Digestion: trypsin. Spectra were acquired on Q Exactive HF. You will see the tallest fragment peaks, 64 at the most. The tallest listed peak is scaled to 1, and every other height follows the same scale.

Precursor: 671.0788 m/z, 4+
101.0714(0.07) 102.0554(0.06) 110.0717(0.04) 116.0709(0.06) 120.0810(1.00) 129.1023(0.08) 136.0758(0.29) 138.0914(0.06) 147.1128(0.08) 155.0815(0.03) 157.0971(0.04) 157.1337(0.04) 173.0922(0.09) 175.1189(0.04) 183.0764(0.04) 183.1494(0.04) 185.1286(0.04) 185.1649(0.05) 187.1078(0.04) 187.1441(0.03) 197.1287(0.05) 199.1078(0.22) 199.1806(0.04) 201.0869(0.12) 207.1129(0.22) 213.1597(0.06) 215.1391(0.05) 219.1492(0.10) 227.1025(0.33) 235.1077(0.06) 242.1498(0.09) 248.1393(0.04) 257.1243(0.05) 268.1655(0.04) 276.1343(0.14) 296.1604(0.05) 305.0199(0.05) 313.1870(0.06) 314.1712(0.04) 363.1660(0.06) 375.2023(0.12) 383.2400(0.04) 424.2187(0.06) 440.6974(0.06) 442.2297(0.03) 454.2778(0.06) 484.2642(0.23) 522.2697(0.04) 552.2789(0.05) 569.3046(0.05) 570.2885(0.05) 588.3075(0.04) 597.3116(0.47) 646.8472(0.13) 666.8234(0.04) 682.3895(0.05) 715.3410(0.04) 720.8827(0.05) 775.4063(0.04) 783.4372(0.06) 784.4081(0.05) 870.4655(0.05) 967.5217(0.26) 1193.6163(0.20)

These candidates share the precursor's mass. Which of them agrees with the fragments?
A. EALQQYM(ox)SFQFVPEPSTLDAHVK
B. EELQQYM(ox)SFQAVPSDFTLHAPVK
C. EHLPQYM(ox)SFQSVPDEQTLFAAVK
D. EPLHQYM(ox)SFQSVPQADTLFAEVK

Choice A, EALQQYM(ox)SFQFVPEPSTLDAHVK. Matched fragment ions of the b and y series: 17 for A, 2 for B, 2 for C and 2 for D.

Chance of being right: 0.99
Matched peaks: immonium Q (101.07); a1 (102.06); immonium H (110.07); immonium F (120.08); y1-H2O (129.10); immonium Y (136.08); y1 (147.11); int(AL-CO) (157.13); a2 (173.09); b2-H2O (183.08); int(AL) (185.13); int(TL-CO) (187.14); int(VP) (197.13); int(PE-CO) (199.11); b2 (201.09); int(SF-CO) (207.11); int(TL) (215.14); int(PE) (227.10); int(SF) (235.11); int(LQ) (242.15); int(FQ-CO) (248.14); int(QQ) (257.12); int(FQ) (276.13); b3-H2O (296.16); int(ALQ) (313.19); b3 (314.17); int(SFQ) (363.17); int(QFV) (375.20); y3 (383.24); b4-H2O (424.22); b4 (442.23); y4 (454.28); y9^2+ (484.26); int(FQFV) (522.27); b5-H2O (552.28); y5 (569.30); b5 (570.29); y11-H2O^2+ (588.31); y11^2+ (597.31); y12^2+ (646.85); precursor-NH3^4+ (666.82); y6 (682.39); b6-H2O (715.34); y14-H2O^2+ (775.41); y7 (783.44); y14^2+ (784.41); y8 (870.47); y9 (967.52); y11 (1193.62)